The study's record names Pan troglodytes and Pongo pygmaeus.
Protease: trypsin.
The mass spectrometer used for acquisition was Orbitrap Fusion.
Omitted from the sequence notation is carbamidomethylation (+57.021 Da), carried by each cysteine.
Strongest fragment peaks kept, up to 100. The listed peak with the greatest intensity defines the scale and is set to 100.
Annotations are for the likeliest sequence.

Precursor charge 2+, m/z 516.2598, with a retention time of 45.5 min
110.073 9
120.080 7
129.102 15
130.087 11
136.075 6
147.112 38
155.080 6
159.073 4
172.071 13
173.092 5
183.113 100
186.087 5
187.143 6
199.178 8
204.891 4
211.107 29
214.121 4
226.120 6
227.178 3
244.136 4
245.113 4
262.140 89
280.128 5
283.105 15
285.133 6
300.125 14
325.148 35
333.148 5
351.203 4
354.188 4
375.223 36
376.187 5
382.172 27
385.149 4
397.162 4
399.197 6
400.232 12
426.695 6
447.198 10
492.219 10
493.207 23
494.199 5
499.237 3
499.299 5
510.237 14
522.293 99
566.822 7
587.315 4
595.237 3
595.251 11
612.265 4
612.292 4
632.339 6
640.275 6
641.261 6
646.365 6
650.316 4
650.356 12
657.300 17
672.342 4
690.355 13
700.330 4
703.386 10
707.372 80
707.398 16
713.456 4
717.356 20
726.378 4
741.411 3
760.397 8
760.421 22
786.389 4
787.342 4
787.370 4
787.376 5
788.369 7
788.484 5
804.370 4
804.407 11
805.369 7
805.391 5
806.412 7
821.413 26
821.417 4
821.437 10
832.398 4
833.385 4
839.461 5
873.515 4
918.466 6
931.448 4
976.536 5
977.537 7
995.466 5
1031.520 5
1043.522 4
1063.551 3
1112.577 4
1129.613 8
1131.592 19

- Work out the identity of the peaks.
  {"y1+ +K": 147.112, "y2+ +D": 262.140, "y3+ +I": 375.223, "y4+ +F": 522.293, "y5+ +Q": 650.356, "y6+ +G": 707.372, "y6++": 354.188, "y7+ +N": 821.417, "b2+ +[Gln->pyro-Glu]-QV": 211.107, "b3+ +N": 325.148, "b4+ +G": 382.172, "b5+ +Q": 510.237, "b6+ +F": 657.300, "y1-H2O+": 129.102, "y1-NH3+": 130.087, "y2-NH3+": 245.113, "y5-H2O+": 632.339, "y6-NH3+": 690.355, "b5-H2O+": 492.219, "b5-NH3+": 493.207, "b6-NH3+": 640.275, "a2+": 183.113, "p+": 1031.520, "internal NG": 172.071, "internal GQ": 186.087, "internal FID": 376.187, "internal VNGQ": 399.197, "internal NGQF": 447.198, "immonium F": 120.080}

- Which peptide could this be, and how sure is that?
  [Gln->pyro-Glu]-QVNGQFIDK
Estimated confidence: 99%
Close rivals: none

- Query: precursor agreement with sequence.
  Using the theoretical m/z of 516.2615, one obtains an error of -3.2 ppm.

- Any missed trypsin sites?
  No missed cleavages.

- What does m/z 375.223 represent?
  m/z: 375.223 | Ion: y3+ | Description: the last 3 residues (IDK), charge 1+